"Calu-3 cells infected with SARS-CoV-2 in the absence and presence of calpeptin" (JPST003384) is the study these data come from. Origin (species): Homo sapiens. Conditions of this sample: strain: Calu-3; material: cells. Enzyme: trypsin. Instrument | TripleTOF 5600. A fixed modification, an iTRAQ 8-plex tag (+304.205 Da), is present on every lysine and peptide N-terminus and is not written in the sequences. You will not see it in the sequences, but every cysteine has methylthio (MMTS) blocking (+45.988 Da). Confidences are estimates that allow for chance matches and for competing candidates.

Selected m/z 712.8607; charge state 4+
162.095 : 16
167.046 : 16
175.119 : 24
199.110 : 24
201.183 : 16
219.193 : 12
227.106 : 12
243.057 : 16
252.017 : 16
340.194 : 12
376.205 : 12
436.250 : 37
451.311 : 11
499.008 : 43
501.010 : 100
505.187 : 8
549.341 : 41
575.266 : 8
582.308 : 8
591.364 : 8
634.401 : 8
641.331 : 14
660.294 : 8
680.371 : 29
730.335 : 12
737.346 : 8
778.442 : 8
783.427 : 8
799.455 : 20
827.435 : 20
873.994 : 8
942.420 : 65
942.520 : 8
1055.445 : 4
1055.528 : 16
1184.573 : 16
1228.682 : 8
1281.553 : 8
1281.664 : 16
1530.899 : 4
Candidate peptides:
* MIMFLDELGNVPELPDTTEHSR (good)
PTMs: only the fixed ones
Elemental formula: C117[13C]7H198N31[15N]O40S2
Error: +1.7 ppm
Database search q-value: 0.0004
Protein: Ras GTPase-activating protein 1 (RASA1, P20936)
Residues: 967-988
Precursor neutral mass: 2847.414 Da
Order not fixed by the main ion series: L5-P12, P15-D16, T17-S21
Fragment matches:
- y1, 175.119
- b1, 436.250
- b2, 549.341
- b3, 680.371
- y6, 730.335
- b4, 827.435
- y8, 942.420
- y9, 1055.528
- y10, 1184.573